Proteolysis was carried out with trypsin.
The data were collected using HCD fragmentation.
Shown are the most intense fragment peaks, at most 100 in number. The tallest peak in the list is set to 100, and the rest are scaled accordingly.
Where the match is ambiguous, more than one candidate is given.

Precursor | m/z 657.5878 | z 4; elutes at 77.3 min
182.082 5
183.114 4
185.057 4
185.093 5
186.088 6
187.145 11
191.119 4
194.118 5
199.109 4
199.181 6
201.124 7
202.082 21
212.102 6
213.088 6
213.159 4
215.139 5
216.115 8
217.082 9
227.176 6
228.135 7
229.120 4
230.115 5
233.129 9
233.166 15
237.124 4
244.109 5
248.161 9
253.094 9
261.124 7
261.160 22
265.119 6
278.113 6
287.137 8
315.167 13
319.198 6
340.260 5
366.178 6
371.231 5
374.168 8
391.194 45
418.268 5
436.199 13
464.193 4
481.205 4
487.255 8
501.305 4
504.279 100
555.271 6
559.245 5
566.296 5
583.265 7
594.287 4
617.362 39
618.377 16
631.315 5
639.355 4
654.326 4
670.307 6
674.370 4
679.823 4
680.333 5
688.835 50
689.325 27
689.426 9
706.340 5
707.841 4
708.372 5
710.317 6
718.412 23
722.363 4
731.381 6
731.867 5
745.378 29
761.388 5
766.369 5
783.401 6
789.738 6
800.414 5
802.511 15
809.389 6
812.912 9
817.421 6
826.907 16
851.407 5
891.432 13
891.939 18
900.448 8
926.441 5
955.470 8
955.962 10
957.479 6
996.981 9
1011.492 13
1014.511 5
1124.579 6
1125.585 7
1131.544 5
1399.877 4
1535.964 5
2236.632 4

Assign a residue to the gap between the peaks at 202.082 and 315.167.
The gap comes to 113.085. The residue that fits is leucine or isoleucine (L/I), residue mass 113.084.

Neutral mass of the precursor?
2626.322 Da, i.e. (m/z − 1.00728) × 4.

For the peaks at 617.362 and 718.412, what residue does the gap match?
The gap comes to 101.050. The residue that fits is threonine (T), residue mass 101.048.

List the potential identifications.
{"SNLMHSLLDIHDLYEQTLLSER": 0.99}

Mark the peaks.
y(3) (391.194) | y(4) (504.279) | y(5) (617.362) | y(6) (718.412) | b(2) (202.082) | b(3) (315.167) | b(5) (583.265) | b(9) (1011.492) | b(10) (1124.579) | b(12)++ (688.835) | b(13)++ (745.378) | b(14)++ (826.907) | b(15)++ (891.432) | y(2)-NH3 (287.137) | y(3)-NH3 (374.168) | y(4)-NH3 (487.255) | y(17)-NH3++ (1014.511) | b(2)-NH3 (185.057) | b(12)-H2O++ (679.823) | b(17)-H2O++ (996.981) | a(5) (555.271) | internal-SL-H2O (183.114) | internal-TL-CO (187.145) | internal-LL-CO (199.181) | internal-SL (201.124) | internal-QT-H2O (212.102) | internal-TL (215.139) | internal-SE (217.082) | internal-LL (227.176) | internal-NL (228.135) | internal-LD (229.120) | internal-QT (230.115) | internal-HD (253.094) | internal-DIH (366.178) | internal-DIHD (481.205) | b(15)++ isotope (891.939) | b(10) isotope (1125.585)

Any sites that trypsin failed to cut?
The peptide contains none.

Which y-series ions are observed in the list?
y3, y4, y5 and y6.

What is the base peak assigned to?
Ion: y(4). m/z: 504.279. Corresponds to the last 4 residues (LSER), charge 1+.

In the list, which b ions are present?
b2, b3, b5, b9, b10, b12, b13, b14 and b15.